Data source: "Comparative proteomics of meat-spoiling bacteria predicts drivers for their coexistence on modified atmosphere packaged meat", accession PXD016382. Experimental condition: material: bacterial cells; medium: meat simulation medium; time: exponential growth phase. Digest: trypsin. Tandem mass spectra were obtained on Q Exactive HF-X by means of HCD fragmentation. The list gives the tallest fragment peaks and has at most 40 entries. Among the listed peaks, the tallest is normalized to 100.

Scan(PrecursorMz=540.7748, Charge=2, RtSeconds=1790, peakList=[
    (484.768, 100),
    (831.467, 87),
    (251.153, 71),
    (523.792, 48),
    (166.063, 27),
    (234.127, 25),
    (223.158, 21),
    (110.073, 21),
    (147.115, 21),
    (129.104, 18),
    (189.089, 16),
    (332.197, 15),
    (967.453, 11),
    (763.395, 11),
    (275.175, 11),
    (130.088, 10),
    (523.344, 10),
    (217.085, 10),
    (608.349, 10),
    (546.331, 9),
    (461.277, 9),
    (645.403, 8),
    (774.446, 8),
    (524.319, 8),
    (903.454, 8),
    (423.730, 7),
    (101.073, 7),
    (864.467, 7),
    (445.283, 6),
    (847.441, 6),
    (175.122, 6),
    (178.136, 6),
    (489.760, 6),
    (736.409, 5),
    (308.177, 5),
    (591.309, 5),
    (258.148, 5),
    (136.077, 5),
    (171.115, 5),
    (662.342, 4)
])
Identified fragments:
129.104 → y1-H2O
130.088 → y1-NH3
147.115 → y1
171.115 → b2
591.309 → y5
662.342 → y6
763.395 → y7
903.454 → y9-CH4SO
967.453 → y9
Likeliest peptide: IGM(ox)TASELDK 90%; or SEQQFSVQK 5%
More than one sequence is compatible with the scan.
Theoretical neutral mass: 1079.5169 Da
Matched intensity: 14%
Backbone bonds with an ion: 6 of 9
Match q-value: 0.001
Measured neutral mass: 1079.535 Da
Order not shown by the fragments: S6-D9
Looks chimeric with: LHGEVTIGGAK (2+, m/z 541.31): b2 251.153, y3 275.175, b3 308.177, y4 332.197, y5 445.283, y6 546.331, y7 645.403, y8 774.446, y9 831.467, b9 864.467